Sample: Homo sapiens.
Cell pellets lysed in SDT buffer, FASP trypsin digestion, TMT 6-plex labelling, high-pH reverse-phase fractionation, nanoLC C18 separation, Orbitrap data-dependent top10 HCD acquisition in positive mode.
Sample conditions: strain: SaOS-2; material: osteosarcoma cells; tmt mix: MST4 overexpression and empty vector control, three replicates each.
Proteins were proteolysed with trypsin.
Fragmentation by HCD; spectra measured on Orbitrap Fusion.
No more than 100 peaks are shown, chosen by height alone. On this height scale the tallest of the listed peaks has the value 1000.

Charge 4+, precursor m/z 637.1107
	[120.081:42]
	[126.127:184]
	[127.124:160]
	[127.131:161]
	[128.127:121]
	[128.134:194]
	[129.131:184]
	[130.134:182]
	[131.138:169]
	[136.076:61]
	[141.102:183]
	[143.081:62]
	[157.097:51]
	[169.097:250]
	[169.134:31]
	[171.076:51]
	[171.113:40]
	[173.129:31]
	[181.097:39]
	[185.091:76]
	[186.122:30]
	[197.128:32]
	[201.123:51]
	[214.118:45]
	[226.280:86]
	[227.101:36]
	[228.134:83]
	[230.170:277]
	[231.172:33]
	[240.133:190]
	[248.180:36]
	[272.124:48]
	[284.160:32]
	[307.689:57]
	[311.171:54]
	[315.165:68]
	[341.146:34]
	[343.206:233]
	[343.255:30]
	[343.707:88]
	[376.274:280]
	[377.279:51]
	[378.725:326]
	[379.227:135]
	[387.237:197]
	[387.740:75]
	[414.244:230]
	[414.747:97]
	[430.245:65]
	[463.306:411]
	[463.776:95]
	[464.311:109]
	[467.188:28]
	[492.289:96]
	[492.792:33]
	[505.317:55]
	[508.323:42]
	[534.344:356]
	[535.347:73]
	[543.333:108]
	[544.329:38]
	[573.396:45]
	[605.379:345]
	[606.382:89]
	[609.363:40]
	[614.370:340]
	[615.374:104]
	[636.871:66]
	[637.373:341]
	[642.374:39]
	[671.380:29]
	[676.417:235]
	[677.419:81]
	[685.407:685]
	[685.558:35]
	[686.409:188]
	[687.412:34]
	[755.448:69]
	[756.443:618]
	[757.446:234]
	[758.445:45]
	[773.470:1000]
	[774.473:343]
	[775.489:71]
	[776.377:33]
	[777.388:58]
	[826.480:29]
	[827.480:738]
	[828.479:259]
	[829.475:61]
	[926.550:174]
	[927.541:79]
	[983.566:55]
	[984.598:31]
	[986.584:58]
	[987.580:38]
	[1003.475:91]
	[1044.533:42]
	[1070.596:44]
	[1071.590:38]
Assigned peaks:
126.127 reporter ion
127.124 reporter ion
127.131 reporter ion
128.127 reporter ion
128.134 reporter ion
129.131 reporter ion
130.134 reporter ion
131.138 reporter ion
141.102 int. PA-CO
143.081 int. AA
157.097 int. VG
169.097 int. PA
169.134 int. VP-CO
171.113 int. AV
173.129 int. SI-CO
186.122 int. NV-CO
197.128 int. VP
201.123 int. SI
214.118 int. NV
228.134 int. IN
230.170 whole tag
231.172 whole tag 13C
240.133 int. PAA
311.171 int. NVP
315.165 int. SIN
376.274 y1+
377.279 y1+ 13C
378.725 y6-NH3++
379.227 y6-NH3++ 13C
387.237 y6++
387.740 y6++ 13C
430.245 b2+
463.306 y2+
464.311 y2+ 13C
534.344 y3+
535.347 y3+ 13C
543.333 b3+
605.379 y4+
606.382 y4+ 13C
614.370 b4+
615.374 b4+ 13C
676.417 y5+
677.419 y5+ 13C
685.407 b5+
686.409 b5+ 13C
687.412 b5+ 13C2
756.443 b6+
757.446 b6+ 13C
758.445 b6+ 13C2
773.470 y6+
774.473 y6+ 13C
827.480 b7+
828.479 b7+ 13C
829.475 b7+ 13C2
926.550 b8+
983.566 b9+
986.584 y8+
987.580 y8+ 13C
1070.596 b10+
1071.590 b10+ 13C
Putative peptide: (+229.16)-AELAAAAVGSSTTSINVPAAASK(+229.16)
Reliability: confident, 99%
Elemental formula: C104[13C]8H191N27[15N]2O37 | Calculated mass: 2544.4165 Da | Precursor mass error: -1.1 ppm | Cleavages seen: 16 of 22 | Protein: Gamma-tubulin complex component 2 (TUBGCP2, Q9BSJ2) | Position in protein: 106-128 | Taxon: Homo sapiens | Order not fixed by the main ion series: A1-E2, S11-I15, N16-V17